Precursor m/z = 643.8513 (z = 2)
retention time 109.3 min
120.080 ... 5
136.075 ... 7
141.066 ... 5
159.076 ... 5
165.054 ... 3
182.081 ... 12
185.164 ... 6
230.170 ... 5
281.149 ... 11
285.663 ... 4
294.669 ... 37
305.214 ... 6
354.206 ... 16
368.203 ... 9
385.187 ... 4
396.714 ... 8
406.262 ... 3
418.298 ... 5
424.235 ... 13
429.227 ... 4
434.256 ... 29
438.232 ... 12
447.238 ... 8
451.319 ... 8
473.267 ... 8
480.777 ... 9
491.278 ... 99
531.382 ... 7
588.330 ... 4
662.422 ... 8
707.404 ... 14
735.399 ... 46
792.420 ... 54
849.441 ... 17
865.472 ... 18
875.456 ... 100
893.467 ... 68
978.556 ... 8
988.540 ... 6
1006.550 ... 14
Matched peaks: 182.081 [y1], 281.149 [y2], 434.256 [b1], 491.278 [b2], 588.330 [b3], 735.399 [b4], 792.420 [b5], 893.467 [b6], 1006.550 [b7], 473.267 [b2-H2O], 875.456 [b6-H2O], 988.540 [b7-H2O], 406.262 [a1], 707.404 [a4], 865.472 [a6], 978.556 [a7], 141.066 [internal-GT-H2O], 159.076 [internal-GT], 120.080 [imm F], 136.075 [imm Y], 305.214 [tag ion]
ID: [TMTpro]-EGPFGTLVY
Reliability: 0.99
Mods: a TMTpro tag on the N-terminus
Molecular formula: C55[13C]7H92N10[15N]2O17
Monoisotopic mass: 1285.6879 Da
Precursor mass error: +0.1 ppm
Matched intensity: 74%
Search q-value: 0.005
Source protein: Metalloproteinase inhibitor 3 (Timp3, P39876)
Position in protein: 54-62
Measured neutral mass: 1285.688 Da

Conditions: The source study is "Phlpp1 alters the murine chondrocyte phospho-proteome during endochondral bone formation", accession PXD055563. The sample was sourced from Mus musculus. Protease: trypsin. Data acquired on Orbitrap Fusion Lumos.